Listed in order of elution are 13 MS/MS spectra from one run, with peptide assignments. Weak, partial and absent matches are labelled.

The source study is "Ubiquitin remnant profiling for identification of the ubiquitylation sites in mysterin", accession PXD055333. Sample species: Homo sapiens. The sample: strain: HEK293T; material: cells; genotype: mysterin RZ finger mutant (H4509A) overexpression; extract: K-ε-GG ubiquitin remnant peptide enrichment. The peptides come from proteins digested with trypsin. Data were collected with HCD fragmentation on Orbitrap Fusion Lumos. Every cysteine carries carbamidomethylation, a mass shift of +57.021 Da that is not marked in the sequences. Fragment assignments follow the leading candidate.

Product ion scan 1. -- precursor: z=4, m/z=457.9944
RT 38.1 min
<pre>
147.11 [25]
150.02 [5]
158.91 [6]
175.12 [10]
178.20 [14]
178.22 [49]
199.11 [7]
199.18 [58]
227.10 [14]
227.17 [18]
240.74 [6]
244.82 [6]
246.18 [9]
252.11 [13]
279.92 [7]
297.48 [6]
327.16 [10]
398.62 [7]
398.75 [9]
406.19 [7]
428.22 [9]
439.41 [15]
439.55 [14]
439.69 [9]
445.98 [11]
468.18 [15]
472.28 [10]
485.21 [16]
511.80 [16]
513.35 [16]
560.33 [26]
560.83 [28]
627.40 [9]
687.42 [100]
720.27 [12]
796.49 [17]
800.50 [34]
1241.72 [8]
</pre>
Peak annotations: y1 (147.11), y2 (246.18), y4 (472.28), y7 (796.49), y7++ (398.75), y9++ (511.80), y10++ (560.33), b2 (252.11), b4 (468.18), y10++ iso1 (560.83)
Best hit: HNSEK[GG]PPEPVKPEVK (confidence 0.99)
Formula: C80H129N23O26 | Theoretical neutral mass: 1827.9479 Da | Precursor error: +0.3 ppm | Explained intensity: 26% | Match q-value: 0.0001 | Order taken from the database: H1-N2, S3-E4, P7-E8, P9-K11, P12-E13

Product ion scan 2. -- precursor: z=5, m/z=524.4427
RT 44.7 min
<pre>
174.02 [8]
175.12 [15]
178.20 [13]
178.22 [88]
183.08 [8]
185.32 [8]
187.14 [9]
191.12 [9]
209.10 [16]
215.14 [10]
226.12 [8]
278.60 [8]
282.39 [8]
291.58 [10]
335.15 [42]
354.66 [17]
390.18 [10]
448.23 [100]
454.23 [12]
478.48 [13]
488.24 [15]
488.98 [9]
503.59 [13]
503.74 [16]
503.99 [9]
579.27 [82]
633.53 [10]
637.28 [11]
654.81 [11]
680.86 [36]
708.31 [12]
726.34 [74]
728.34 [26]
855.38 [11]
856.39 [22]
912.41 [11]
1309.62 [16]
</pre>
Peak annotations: y1 (175.12), y2 (335.15), y3 (448.23), y4 (579.27), y5 (726.34), y6 (855.38), y9++ (654.81), y12++ (856.39), b5 (488.24), b7 (708.31), b7++ (354.66), b8++ (390.18), int(AH) (209.10)
Best hit: AAAHHYGAQCDKPNK[GG]EFMLCR (confidence 0.95)
Formula: C110H168N36O33S3 | Theoretical neutral mass: 2617.1737 Da | Precursor error: +1.3 ppm | Explained intensity: 54% | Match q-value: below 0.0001 | Order taken from the database: A1-H5, Y6-G7, C10-K12, P13-K15

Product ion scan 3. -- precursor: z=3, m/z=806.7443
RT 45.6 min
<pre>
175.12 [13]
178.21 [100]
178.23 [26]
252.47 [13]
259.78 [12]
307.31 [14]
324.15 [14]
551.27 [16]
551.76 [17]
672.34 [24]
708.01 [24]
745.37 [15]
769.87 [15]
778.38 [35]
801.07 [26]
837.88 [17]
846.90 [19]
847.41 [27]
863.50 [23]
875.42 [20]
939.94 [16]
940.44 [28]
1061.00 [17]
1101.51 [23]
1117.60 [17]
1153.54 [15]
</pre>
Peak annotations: y1 (175.12), y7 (875.42), y9 (1101.51), y9++ (551.27), y11++ (672.34), y13++ (778.38), y14++ (846.90), y15++ (939.94), y16++ (1061.00), y17+++ (745.37), b6 (863.50), y13-NH3++ (769.87), y14-H2O++ (837.88), precursor-NH3+++ (801.07), int(WH) (324.15), y9++ iso1 (551.76), y14++ iso1 (847.41), y15++ iso1 (940.44)
Best hit: LALK[GG]WHPDKNPENKEEAER (confidence 0.90)
Formula: C105H164N32O34 | Theoretical neutral mass: 2417.2088 Da | Precursor error: +1.0 ppm | Explained intensity: 62% | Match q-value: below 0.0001 | Order taken from the database: L1-A2, P7-D8, K9-N10, P11-E12, N13-E18

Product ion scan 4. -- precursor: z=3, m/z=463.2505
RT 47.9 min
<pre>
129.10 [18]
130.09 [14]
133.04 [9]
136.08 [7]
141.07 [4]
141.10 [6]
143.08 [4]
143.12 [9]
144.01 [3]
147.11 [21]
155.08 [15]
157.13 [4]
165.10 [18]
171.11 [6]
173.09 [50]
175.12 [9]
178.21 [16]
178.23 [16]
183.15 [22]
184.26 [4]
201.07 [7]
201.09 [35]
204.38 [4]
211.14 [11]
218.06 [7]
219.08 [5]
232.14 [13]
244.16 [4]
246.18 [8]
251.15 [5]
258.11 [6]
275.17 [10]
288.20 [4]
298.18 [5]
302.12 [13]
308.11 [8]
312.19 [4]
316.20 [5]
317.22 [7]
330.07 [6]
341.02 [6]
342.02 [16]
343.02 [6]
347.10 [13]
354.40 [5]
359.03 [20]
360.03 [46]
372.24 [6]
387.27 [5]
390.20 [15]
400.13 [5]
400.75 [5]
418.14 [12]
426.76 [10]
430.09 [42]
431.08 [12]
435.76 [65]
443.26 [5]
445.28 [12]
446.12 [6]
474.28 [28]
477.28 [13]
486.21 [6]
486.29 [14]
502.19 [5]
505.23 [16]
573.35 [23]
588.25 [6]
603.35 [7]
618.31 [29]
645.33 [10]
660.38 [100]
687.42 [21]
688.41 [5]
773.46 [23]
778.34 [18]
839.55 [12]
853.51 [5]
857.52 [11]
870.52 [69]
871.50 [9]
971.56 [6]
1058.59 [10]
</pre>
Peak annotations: y1 (147.11), y2 (246.18), y3 (317.22), y4 (445.28), y5 (687.42), y6++ (400.75), y7 (857.52), b2 (218.06), b3 (347.10), b4 (418.14), b6 (588.25), y1-H2O (129.10), y1-NH3 (130.09), b4-H2O (400.13), a1 (133.04)
Best hit: CGEALGLK[GG]QAVK (confidence 0.90)
Formula: C58H102N18O19S | Theoretical neutral mass: 1386.7289 Da | Precursor error: +0.5 ppm | Explained intensity: 14% | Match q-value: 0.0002 | Order taken from the database: C1-G2

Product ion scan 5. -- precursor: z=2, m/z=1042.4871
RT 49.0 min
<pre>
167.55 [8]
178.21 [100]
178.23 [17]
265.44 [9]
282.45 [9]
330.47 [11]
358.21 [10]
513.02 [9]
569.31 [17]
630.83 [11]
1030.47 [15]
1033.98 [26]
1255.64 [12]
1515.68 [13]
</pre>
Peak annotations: y11 (1515.68), b5 (569.31), b9 (1030.47), precursor-NH3++ (1033.98)
Best hit: SIRPDNMSEYSK[GG]QMQR (confidence 0.60)

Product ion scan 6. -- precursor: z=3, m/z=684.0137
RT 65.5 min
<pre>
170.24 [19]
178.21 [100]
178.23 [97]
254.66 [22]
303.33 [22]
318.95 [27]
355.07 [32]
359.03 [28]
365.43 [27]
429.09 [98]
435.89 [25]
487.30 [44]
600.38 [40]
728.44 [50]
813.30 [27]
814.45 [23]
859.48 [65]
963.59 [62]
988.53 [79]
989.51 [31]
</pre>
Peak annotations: y4 (487.30), y5 (600.38), y6 (728.44), y7 (859.48), y8 (988.53)
Best hit: AM[Oxidation]M[Oxidation]VQK[GG]NIEMQLQAIR (confidence 0.90)
Formula: C84H148N26O27S3 | Theoretical neutral mass: 2049.0169 Da | Precursor error: +1.1 ppm | Explained intensity: 30% | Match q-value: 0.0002 | Order taken from the database: A1-I8, Q13-R16

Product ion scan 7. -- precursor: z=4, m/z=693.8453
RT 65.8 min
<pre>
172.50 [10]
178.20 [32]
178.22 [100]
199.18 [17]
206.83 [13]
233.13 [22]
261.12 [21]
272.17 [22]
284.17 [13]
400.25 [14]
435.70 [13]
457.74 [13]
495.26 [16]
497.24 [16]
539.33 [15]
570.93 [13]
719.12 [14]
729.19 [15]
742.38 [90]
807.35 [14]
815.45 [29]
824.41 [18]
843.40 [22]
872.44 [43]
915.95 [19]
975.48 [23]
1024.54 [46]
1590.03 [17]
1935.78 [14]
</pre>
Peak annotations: y2 (284.17), y5 (539.33), y10 (1024.54), y14++ (742.38), y14+++ (495.26), y16++ (872.44), y17++ (915.95), b9 (843.40)
Best hit: SSK[GG]GGPGSAVSPYPTFNPSSDVAALHK (confidence 0.90)
Formula: C121H186N34O41 | Theoretical neutral mass: 2771.3515 Da | Precursor error: +0.2 ppm | Explained intensity: 37% | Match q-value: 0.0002 | Order taken from the database: S1-A9, P12-Y13, P14-N17, P18-V22, A23-L25, H26-K27

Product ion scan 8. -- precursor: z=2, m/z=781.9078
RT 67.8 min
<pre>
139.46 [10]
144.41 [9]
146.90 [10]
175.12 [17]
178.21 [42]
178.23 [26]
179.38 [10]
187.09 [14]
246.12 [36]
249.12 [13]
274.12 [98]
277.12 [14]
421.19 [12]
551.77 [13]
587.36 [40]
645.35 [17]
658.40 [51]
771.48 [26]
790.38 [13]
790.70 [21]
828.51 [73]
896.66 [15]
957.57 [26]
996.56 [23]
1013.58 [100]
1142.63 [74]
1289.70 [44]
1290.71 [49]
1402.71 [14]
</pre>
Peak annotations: y1 (175.12), y4 (587.36), y5 (658.40), y6 (771.48), y7 (828.51), y9 (1013.58), y10 (1142.63), y11 (1289.70), y11++ (645.35), b2 (274.12), y9-NH3 (996.56), a2 (246.12), int(FE-CO) (249.12), int(FE) (277.12), y11 iso1 (1290.71)
Best hit: SWFEGQGLAGK[GG]LR (confidence 0.99)
Formula: C70H107N21O20 | Theoretical neutral mass: 1561.8001 Da | Precursor error: +0.6 ppm | Explained intensity: 74% | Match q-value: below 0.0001 | Order taken from the database: S1-W2, G5-Q6, G10-L12

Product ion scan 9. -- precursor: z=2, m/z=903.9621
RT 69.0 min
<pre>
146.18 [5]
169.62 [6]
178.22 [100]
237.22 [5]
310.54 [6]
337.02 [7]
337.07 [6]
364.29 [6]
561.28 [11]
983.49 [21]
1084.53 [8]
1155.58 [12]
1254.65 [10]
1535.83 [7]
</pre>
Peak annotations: y5 (561.28), y9 (983.49), y10 (1084.53), y11 (1155.58), y12 (1254.65)
Best hit: [Gln->pyro-Glu]-QAQK[GG]VATPLPDPMASR (confidence 0.90)
Formula: C77H127N23O25S | Theoretical neutral mass: 1805.9094 Da | Precursor error: +0.1 ppm | Explained intensity: 29% | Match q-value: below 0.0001 | Order taken from the database: Q1-K4, P8-D11, P12-R16

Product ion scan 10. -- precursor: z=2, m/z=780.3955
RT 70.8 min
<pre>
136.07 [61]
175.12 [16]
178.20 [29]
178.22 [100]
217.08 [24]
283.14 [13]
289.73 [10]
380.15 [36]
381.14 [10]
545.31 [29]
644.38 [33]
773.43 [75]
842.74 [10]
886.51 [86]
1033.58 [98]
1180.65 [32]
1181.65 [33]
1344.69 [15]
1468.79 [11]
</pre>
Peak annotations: y1 (175.12), y3 (545.31), y4 (644.38), y5 (773.43), y6 (886.51), y7 (1033.58), y8 (1180.65), b2 (217.08), b3 (380.15), Y immonium (136.07), y8 iso1 (1181.65)
Best hit: TDYFFLEVQK[GG]R (confidence 0.99)
Formula: C72H106N18O21 | Theoretical neutral mass: 1558.7780 Da | Precursor error: -1.0 ppm | Explained intensity: 72% | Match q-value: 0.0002 | Order taken from the database: T1-D2, Q9-K10

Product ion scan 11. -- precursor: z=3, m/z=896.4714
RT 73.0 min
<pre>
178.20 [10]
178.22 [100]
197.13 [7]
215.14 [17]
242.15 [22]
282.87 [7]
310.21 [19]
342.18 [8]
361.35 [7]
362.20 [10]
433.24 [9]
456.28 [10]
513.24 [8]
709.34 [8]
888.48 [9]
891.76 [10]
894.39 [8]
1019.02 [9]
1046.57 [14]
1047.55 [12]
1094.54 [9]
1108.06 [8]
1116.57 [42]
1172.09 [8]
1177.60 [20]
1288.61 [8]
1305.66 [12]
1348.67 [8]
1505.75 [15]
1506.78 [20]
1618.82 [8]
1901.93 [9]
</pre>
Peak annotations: y3 (362.20), y4 (433.24), y7 (888.48), y9 (1046.57), y10 (1177.60), y11 (1305.66), y13 (1505.75), y20++ (1116.57), b2 (215.14), b4 (456.28), y11-NH3 (1288.61), y20-NH3++ (1108.06), y21-NH3++ (1172.09), b2-H2O (197.13), b3-H2O (310.21), int(LQ) (242.15)
Best hit: LTLQPVDNSTISLQMGTNK[GG]VASQK (confidence 0.90)
Formula: C113H195N33O40S | Theoretical neutral mass: 2686.3960 Da | Precursor error: -1.3 ppm | Explained intensity: 49% | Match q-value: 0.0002 | Order taken from the database: L1-T2, L3-Q4, P5-I11, S12-L13, G16-T17, N18-V20, S22-K24

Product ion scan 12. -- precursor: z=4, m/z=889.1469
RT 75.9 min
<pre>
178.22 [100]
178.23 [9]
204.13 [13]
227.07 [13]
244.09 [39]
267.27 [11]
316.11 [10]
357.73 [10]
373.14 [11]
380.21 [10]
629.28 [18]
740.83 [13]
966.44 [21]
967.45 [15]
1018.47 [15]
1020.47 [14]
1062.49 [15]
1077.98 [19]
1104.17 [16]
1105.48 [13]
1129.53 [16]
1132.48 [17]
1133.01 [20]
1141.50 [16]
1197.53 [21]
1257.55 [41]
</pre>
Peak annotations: y2 (204.13), y11 (1257.55), y11++ (629.28), y28+++ (1104.17), b2 (244.09), b3 (373.14), b20++ (1197.53), y20-NH3++ (1132.48), b2-NH3 (227.07)
Best hit: DQEEGVMEK[GG]LQNGDLDHMIPQHCSSELDGK (confidence 0.60)

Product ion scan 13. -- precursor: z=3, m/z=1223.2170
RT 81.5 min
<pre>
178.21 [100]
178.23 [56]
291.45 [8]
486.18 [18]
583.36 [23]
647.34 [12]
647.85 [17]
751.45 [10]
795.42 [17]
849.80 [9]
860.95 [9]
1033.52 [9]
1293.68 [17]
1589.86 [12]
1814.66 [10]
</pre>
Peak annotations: y4 (583.36), y6 (751.45), y11 (1293.68), y11++ (647.34), y14++ (795.42), b4 (486.18), y11++ iso1 (647.85)
Best hit: [Acetyl]-AEQDVENDLLDYDEEEEPQAPQESTPAPPK[GG]K (confidence 0.40); [Acetyl]-AEQDVENDLLDYDEEEEPQAPQESTPAPPKK[GG] (confidence 0.15)
Too few site-determining ions to place the modification firmly.